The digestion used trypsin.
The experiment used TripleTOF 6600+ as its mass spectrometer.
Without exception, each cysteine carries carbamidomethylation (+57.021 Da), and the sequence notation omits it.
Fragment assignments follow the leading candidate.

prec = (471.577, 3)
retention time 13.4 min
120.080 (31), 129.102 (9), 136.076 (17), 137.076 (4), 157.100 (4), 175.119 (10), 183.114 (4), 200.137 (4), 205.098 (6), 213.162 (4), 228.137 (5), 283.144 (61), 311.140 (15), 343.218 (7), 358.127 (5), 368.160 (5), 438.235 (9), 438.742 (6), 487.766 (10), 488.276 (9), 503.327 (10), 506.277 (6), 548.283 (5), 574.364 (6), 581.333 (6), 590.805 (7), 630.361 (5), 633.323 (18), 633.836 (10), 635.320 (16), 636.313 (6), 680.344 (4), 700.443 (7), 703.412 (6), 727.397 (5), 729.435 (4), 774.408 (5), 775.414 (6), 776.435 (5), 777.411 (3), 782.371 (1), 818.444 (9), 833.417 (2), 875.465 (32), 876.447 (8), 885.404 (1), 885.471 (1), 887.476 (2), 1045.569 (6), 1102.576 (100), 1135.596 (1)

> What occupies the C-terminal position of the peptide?
R, arginine.

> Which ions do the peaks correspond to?
* 175.12 = y_1
* 503.33 = y_4
* 574.36 = y_5
* 703.41 = y_6
* 818.44 = y_7
* 875.47 = y_8
* 438.24 = y_8++
* 487.77 = y_9++
* 1045.57 = y_10
* 1102.58 = y_11
* 633.32 = y_12++
* 311.14 = b_2
* 368.16 = b_3
* 200.14 = y_3-NH3++
* 283.14 = a_2
* 120.08 = imm F
* 136.08 = imm Y

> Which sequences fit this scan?
FYGAVGDEASIKR
P(correct): 99%

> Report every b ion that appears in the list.
b2 and b3.

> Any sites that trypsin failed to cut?
Yes: after K12 (1 in all).

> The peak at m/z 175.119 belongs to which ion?
What appears at m/z 175.119 is y_1, namely the last residue (R), charge 1+.

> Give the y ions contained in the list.
y1, y4, y5, y6, y7, y8, y9, y10, y11 and y12.